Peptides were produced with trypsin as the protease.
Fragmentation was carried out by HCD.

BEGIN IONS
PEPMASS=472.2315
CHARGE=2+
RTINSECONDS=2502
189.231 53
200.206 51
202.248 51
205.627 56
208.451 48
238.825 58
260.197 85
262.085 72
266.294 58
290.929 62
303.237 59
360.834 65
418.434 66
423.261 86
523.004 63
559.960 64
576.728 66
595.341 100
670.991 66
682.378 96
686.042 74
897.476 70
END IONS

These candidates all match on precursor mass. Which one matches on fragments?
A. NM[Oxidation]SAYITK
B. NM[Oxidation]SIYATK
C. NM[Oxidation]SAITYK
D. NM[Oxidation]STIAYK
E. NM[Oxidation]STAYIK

Choose E, NM[Oxidation]STAYIK.

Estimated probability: 0.99
Fragment ions: 595.341 y5, 682.378 y6, 423.261 y3, 260.197 y2, 262.085 b2